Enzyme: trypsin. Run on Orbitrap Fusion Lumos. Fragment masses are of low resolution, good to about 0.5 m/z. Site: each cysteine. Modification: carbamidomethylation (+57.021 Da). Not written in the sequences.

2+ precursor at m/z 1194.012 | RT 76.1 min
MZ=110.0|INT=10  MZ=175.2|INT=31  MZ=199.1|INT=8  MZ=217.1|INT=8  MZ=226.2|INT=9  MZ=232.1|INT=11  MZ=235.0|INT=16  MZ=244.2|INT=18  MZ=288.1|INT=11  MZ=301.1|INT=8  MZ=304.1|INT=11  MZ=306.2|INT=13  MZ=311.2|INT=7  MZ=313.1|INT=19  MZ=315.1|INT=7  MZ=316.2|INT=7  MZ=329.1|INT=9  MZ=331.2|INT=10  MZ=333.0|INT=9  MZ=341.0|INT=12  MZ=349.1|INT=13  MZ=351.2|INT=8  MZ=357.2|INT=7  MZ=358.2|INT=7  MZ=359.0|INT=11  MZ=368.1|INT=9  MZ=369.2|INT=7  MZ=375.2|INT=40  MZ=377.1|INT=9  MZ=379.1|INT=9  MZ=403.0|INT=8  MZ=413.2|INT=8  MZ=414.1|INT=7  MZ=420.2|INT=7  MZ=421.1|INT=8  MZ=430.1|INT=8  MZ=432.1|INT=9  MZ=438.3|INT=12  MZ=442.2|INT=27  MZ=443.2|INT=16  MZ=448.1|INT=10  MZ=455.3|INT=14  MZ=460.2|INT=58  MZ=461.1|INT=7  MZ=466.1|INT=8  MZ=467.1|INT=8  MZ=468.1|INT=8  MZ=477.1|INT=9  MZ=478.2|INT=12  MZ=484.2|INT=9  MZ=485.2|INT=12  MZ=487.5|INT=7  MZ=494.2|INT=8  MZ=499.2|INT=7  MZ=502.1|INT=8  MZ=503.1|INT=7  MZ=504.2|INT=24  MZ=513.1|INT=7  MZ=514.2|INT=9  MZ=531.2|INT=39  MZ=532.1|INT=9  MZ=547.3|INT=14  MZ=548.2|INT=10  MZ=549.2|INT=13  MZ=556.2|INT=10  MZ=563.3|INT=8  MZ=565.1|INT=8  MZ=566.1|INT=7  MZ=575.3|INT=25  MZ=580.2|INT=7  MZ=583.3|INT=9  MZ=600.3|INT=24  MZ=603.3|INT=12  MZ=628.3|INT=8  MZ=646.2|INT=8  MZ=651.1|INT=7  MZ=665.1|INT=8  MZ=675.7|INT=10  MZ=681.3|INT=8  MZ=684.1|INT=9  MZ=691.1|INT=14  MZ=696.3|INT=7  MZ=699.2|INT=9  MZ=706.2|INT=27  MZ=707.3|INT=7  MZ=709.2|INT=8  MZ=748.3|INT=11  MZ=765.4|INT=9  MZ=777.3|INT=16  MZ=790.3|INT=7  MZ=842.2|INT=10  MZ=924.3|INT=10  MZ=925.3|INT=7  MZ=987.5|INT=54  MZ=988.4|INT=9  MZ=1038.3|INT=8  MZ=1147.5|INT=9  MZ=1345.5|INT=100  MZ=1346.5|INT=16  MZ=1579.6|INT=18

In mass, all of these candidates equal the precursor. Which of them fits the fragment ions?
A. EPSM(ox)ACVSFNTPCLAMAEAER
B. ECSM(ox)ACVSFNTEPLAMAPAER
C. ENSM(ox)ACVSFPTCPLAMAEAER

C, namely ENSM(ox)ACVSFPTCPLAMAEAER. The b and y ion matches total 10 for A, 4 for B and 17 for C.

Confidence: high
Marked peaks: 1345.5: y12, 460.2: b4-18, 987.5: y9, 375.2: y3, 531.2: b5-18, 175.2: y1, 706.2: y6, 575.3: y5, 504.2: y4, 313.1: b3-18, 1579.6: y14, 244.2: b2, 777.3: y7, 1346.5: y12 isotope, 691.1: b6-18, 549.2: b5, 478.2: b4, 304.1: y2, 331.2: b3, 988.4: y9 isotope, 226.2: b2-18, 1147.5: y10, 681.3: a6, 709.2: b6, 358.2: y3-17, 707.3: y6 isotope, 357.2: y3-18